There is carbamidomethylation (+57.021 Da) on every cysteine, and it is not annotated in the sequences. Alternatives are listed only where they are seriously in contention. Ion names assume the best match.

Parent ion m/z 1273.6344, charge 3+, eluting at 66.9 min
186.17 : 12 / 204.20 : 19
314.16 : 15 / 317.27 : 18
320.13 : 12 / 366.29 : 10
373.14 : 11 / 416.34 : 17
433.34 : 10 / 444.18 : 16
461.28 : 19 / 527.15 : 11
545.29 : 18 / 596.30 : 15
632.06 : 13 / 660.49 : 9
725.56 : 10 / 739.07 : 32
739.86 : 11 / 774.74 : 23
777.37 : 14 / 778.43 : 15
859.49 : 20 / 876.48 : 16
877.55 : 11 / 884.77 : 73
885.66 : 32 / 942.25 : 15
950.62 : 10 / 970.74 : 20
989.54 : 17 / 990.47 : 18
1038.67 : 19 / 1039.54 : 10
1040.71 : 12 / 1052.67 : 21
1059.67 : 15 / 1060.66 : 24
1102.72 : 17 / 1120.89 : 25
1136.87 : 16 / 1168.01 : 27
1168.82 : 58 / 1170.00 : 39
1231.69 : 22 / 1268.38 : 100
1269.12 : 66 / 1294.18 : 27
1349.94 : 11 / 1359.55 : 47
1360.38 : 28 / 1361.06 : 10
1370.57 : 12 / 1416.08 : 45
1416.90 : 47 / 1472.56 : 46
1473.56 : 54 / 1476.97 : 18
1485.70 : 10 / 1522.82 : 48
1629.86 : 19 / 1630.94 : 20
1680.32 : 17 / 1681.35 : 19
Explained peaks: 317.27: y(3) +AVK; 1052.67: y(9); 1476.97: y(13); 739.07: y(13)++; 774.74: y(14)++ +A; 884.77: y(16)++ +GY; 942.25: y(17)++ +N[Deamidated]; 970.74: y(18)++ +G; 1168.01: y(22)++; 1359.55: y(25)++ +MNH; 1416.08: y(26)++ +I; 1472.56: y(27)++ +I; 1680.32: y(31)++; 314.16: b(4); 461.28: b(5) +F; 777.37: b(8) +TSQ; 876.48: b(9) +V; 989.54: b(10) +I; 1102.72: b(11) +I; 1136.87: b(22)++; 444.18: b(5)-NH3; 545.29: b(6)-NH3; 859.49: b(9)-NH3; 877.55: b(9) M+1
First choice: GAANFTSQVIIMNHPGQIGN[Deamidated]GYAPVLDCHTSHIAVK
Confidence in the match: 75%
Not ruled out: GAANFTSQVIIMN[Deamidated]HPGQIGNGYAPVLDCHTSHIAVK (10%)
These differ only in where the modification sits.

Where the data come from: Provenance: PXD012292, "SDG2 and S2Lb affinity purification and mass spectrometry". Source organism: Arabidopsis thaliana. Affinity purification-mass spectrometry was used to identify proteins interacting with the Arabidopsis histone H3K4 methyltransferase SDG2 and the COMPASS-like subunit S2Lb. Immunoprecipitates from myc-SDG2 and S2Lb-GFP expressing seedlings were compared with wild-type seedling controls across biological replicates. Sample details: material: seedlings; time: 10 days old. For digestion, trypsin was used. Data acquired on Orbitrap Fusion. Fragment tolerance: 0.5 m/z.